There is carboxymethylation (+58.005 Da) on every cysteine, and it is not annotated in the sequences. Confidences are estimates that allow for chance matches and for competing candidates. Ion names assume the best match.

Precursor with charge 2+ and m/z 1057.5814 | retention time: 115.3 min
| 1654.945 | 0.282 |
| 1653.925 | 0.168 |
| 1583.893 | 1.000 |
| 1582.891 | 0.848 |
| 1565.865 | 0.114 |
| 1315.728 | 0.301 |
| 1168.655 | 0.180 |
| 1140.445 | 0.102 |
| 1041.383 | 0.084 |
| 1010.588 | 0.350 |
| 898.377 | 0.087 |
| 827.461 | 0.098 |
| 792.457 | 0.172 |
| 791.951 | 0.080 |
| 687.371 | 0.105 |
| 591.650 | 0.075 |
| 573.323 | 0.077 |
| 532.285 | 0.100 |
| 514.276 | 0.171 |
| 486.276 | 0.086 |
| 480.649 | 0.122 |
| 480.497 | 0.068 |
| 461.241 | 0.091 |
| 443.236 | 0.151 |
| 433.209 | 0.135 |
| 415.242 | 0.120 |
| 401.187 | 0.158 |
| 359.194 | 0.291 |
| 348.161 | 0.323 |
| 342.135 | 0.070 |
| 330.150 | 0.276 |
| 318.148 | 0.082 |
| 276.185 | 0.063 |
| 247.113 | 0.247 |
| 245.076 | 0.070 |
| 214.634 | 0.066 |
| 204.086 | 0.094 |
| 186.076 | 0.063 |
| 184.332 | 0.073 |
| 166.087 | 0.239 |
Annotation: 247.113: b2 | 330.150: b3-H2O | 348.161: b3 | 359.194: y3 | 443.236: b4-H2O | 461.241: b4 | 514.276: b5-H2O | 532.285: b5 | 573.323: y5 | 687.371: y6 | 791.951: y15++ | 827.461: y16++ | 1010.588: y9 | 1168.655: y11 | 1315.728: y12 | 1565.865: y15-NH3 | 1582.891: y15 | 1583.893: y15 isotope | 1653.925: y16
Possible peptides:
* VM[Oxidation]TIAPGLFGTPLLNTLPDK [99%]
Monoisotopic mass: 2113.1493 Da; Precursor error: -0.5 ppm; Matched intensity: 68%; Cleavages seen: 10 of 19; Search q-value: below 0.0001; Protein: 3-hydroxyacyl-CoA dehydrogenase type-2 (HSD17B10, A0A8D1WB63); Neutral mass: 2113.148 Da

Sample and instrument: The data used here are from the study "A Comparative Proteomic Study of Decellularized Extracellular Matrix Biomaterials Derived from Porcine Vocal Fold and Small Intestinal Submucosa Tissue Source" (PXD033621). The sample analysed here came from Sus scrofa. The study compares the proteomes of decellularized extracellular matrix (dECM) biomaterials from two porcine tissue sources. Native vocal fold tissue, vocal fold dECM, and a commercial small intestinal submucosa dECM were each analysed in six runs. Sample details: material: vocal fold; treatment: decellularized. The digest was prepared with trypsin. Run on Orbitrap Fusion.